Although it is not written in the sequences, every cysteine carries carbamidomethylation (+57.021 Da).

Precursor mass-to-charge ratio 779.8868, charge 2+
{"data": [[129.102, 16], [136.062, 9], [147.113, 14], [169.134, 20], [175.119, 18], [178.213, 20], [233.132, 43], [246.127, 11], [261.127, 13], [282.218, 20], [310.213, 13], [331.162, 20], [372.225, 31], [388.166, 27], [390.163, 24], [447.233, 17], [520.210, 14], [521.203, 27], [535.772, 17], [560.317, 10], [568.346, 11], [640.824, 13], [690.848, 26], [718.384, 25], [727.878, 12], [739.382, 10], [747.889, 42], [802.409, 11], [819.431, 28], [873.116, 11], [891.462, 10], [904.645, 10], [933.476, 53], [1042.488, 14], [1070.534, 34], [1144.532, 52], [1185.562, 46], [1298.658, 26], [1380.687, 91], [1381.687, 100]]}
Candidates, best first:
1. M(ox)IIN(deam)HNTSAINASR: 0.99
Molecular formula: C63H107N21O23S | Monoisotopic mass: 1557.7569 Da | Mass error: +1.4 ppm | Bond coverage: 9 of 13 | Precursor neutral mass: 1557.759 Da | Stretches of unproven order: M1-I2, S8-A9, N11-S13
Ions assigned: 175.119 [y1]; 233.132 [a2]; 261.127 [b2]; 310.213 [b3-CH4SO]; 447.233 [y4]; 535.772 [y10++]; 560.317 [y5]; 718.384 [y7]; 747.889 [precursor-CH4SO++]; 802.409 [y8-NH3]; 819.431 [y8]; 933.476 [y9]; 1070.534 [y10]; 1185.562 [y11]

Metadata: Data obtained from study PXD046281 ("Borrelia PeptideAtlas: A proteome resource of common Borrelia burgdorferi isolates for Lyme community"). The sample was prepared from Borreliella burgdorferi. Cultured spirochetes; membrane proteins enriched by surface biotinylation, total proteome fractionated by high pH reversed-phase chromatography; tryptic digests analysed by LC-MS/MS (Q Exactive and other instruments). Experimental condition: run type: fraction series; strain: B31-5A4; extract: total proteome, high pH reversed-phase fractionation; fraction: fraction 3.